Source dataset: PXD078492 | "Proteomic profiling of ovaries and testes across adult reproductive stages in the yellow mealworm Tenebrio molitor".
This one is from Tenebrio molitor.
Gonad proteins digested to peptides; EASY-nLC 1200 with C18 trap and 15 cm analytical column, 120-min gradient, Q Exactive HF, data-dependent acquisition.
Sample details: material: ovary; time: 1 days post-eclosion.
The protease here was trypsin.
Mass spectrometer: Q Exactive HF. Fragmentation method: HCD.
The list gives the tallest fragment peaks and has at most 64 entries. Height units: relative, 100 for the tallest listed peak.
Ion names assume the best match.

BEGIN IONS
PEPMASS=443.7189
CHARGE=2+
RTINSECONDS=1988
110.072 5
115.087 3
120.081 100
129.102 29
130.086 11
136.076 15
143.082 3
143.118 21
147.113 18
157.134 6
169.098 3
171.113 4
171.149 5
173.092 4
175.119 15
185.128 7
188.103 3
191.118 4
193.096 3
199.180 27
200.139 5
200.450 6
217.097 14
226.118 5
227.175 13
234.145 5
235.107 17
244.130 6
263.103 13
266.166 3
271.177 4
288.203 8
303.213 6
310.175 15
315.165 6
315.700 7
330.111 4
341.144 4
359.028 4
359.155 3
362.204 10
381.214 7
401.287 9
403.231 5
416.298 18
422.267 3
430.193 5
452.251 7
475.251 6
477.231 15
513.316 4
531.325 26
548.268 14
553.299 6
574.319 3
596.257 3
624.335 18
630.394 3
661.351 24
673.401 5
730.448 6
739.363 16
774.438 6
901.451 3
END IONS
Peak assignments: 120.081 [immonium F]; 129.102 [y1-H2O]; 130.086 [y1-NH3]; 136.076 [immonium Y]; 147.113 [y1]; 226.118 [internal ATA-H2O]; 235.107 [a2]; 244.130 [internal ATA]; 263.103 [b2]; 310.175 [y2]; 315.165 [internal ATAA]; 359.155 [internal DATA]; 381.214 [y3]; 452.251 [y4]; 553.299 [y5]; 624.335 [y6]; 739.363 [y7]
Shortlist: {"FDATAAYK": "almost certain, 99%"}
PTMs: none
Calculated monoisotopic mass: 885.4232 Da
Explained intensity: 44%
Backbone bonds with an ion: 7 of 7
Neutral mass: 885.423 Da
Order not shown by the fragments: none